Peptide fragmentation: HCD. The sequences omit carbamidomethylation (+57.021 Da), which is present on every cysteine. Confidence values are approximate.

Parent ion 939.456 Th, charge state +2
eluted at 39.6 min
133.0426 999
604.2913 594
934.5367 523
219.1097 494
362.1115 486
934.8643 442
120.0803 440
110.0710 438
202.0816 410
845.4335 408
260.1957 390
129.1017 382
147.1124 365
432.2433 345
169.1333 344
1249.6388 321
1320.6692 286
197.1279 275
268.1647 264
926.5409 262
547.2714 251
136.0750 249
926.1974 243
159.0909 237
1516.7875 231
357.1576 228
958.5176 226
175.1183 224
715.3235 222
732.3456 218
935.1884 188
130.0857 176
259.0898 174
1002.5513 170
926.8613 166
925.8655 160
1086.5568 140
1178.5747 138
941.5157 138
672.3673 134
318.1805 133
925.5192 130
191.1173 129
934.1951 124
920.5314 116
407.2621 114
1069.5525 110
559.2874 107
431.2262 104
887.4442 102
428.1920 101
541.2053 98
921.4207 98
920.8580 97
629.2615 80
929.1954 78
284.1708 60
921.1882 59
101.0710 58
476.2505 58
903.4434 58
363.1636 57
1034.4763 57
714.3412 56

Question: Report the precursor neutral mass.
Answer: 1876.897 Da, the result of (m/z minus 1.00728) times 2.

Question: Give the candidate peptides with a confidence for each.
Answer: SNCPVAYQILQGN[Deamidated]GDLK, probability 0.99

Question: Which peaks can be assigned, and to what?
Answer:
Imm-Q 101.0710
y1-H2O 129.1017
y1-NH3 130.0857
Imm-C(cam) 133.0426
Imm-Y 136.0750
y1 147.1124
b2 202.0816
y2 260.1957
internal-PVA 268.1647
internal-CPV 357.1576
b3 362.1115
internal-AYQ 363.1636
internal-CPVA 428.1920
internal-PVAY 431.2262
y4 432.2433
internal-AYQI 476.2505
b5-NH3 541.2053
y5 547.2714
internal-PVAYQ 559.2874
y6 604.2913
internal-PVAYQI 672.3673
y7-H2O 714.3412
y7-NH3 715.3235
y7 732.3456
y8 845.4335
y9 958.5176
y10-NH3 1069.5525
y11 1249.6388
y12 1320.6692
y14 1516.7875